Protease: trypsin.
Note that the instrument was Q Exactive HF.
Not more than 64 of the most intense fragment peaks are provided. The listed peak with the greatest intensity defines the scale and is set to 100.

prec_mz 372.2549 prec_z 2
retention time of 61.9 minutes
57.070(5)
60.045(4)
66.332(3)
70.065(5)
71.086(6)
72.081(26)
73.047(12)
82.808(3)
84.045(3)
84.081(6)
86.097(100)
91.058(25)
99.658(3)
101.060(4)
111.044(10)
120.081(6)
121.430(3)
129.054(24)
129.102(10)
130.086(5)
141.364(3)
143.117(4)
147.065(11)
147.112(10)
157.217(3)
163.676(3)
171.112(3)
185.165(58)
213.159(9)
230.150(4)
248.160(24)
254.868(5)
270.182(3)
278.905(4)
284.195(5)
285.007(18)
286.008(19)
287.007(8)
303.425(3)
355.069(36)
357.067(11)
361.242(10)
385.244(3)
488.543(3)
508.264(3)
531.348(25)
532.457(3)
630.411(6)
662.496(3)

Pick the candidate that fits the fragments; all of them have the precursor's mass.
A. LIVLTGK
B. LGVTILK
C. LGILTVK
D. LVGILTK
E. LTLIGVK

(D)
The counts of b and y ions that match are 2 for A, 4 for B, 4 for C, 7 for D and 2 for E.

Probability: 99%
Peak identities:
* 72.08 = imm(V)
* 84.08 = imm(K-NH3)
* 86.10 = imm(L/I)
* 129.10 = y1-H2O
* 130.09 = y1-NH3
* 143.12 = internal GI-CO
* 147.11 = y1
* 171.11 = internal GI
* 185.17 = a2
* 213.16 = b2
* 230.15 = y2-H2O
* 248.16 = y2
* 270.18 = b3
* 284.20 = internal GIL
* 361.24 = y3
* 385.24 = internal GILT
* 531.35 = y5
* 630.41 = y6